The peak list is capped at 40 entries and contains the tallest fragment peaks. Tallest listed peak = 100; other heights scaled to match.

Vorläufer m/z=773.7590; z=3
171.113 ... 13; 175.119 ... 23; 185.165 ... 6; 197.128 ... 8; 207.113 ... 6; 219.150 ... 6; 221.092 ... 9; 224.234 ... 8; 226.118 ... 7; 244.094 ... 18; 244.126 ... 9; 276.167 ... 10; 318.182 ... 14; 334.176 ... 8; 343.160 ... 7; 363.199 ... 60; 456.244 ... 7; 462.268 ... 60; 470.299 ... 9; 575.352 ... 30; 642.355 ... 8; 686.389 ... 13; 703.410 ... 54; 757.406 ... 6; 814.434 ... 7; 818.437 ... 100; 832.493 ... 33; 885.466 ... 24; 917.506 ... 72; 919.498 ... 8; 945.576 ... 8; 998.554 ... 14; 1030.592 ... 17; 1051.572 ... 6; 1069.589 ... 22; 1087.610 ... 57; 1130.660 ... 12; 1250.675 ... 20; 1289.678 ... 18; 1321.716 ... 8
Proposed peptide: DKILTADGALAYGLVDQIVSTR (0.99)
Elemental formula: C102H171N27O34; Calculated mass: 2318.2482 Da; Explained intensity: 84%; Cleavages seen: 17 of 21; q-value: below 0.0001; Measured neutral mass: 2318.255 Da; Order taken from the database: D1-K2, T5-D7
Annotation:
171.113 ... 13 <n/a>; 175.119 ... 23 <y1>; 185.165 ... 6 <n/a>; 197.128 ... 8 <n/a>; 207.113 ... 6 <n/a>; 219.150 ... 6 <n/a>; 221.092 ... 9 <int. YG>; 224.234 ... 8 <n/a>; 226.118 ... 7 <b2-H2O>; 244.094 ... 18 <int. DQ>; 244.126 ... 9 <b2>; 276.167 ... 10 <y2>; 318.182 ... 14 <n/a>; 334.176 ... 8 <int. YGL>; 343.160 ... 7 <int. VDQ>; 363.199 ... 60 <y3>; 456.244 ... 7 <int. LVDQ>; 462.268 ... 60 <y4>; 470.299 ... 9 <b4>; 575.352 ... 30 <y5>; 642.355 ... 8 <n/a>; 686.389 ... 13 <y6-NH3>; 703.410 ... 54 <y6>; 757.406 ... 6 <b7>; 814.434 ... 7 <b8>; 818.437 ... 100 <y7>; 832.493 ... 33 <n/a>; 885.466 ... 24 <b9>; 917.506 ... 72 <y8>; 919.498 ... 8 <n/a>; 945.576 ... 8 <n/a>; 998.554 ... 14 <b10>; 1030.592 ... 17 <y9>; 1051.572 ... 6 <b11-H2O>; 1069.589 ... 22 <b11>; 1087.610 ... 57 <y10>; 1130.660 ... 12 <n/a>; 1250.675 ... 20 <y11>; 1289.678 ... 18 <b13>; 1321.716 ... 8 <y12>
Likely co-fragmented peptide: VAFVNALPVFIAGTK (2+), giving b2 171.113, b3 318.182, y8 832.493, y9 945.576, y11 1130.660

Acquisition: Organism of origin: Streptomyces peucetius subsp. caesius. The peptides result from digestion with trypsin. Tandem mass spectra were obtained on Q Exactive HF by means of HCD fragmentation.